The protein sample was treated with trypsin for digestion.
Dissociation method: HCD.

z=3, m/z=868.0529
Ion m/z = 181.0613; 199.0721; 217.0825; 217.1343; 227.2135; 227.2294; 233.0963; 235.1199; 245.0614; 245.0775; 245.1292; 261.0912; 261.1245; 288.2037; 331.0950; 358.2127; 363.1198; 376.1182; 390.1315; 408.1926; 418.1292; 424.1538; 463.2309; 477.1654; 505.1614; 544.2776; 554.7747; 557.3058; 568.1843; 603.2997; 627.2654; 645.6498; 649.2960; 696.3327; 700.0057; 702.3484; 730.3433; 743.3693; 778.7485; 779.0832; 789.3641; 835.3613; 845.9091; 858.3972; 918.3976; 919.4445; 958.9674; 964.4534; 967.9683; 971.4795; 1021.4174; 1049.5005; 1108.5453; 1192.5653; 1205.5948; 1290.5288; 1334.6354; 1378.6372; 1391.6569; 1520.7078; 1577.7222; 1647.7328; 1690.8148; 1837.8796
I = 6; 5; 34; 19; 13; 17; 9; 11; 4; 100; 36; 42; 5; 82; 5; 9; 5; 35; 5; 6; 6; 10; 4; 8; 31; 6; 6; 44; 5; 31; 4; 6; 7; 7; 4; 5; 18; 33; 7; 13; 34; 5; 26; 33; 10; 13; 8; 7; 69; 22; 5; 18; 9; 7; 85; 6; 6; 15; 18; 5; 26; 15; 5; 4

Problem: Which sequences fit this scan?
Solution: DEMEYPFIGEGEPHIDGEPGDLR
Estimated probability: 99%
Alternatives: n/a

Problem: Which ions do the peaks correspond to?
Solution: 217.08 a2, 217.13 internal-PF-CO, 233.10 internal-EM-CO, 235.12 internal-PH, 245.08 b2, 245.13 internal-PF, 261.09 internal-EM, 261.12 internal-YP, 288.20 y2, 358.21 internal-PFI, 376.12 b3, 390.13 internal-EME, 408.19 internal-YPF, 424.15 internal-MEY, 463.23 internal-PHID, 477.17 a4, 505.16 b4, 544.28 internal-PFIGE, 554.77 y10 2+, 557.31 y5, 603.30 y11 2+, 649.30 internal-PHIDGE, 696.33 y13 2+, 743.37 y7, 789.36 y15 2+, 845.91 y16 2+, 858.40 y8, 919.44 y17 2+, 958.97 y18-H2O 2+, 967.97 y18 2+, 971.48 y9, 1049.50 y19 2+, 1108.55 y10, 1205.59 y11, 1334.64 y12, 1391.66 y13, 1520.71 y14, 1577.72 y15, 1690.81 y16, 1837.88 y17

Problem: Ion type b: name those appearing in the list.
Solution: b2, b3 and b4.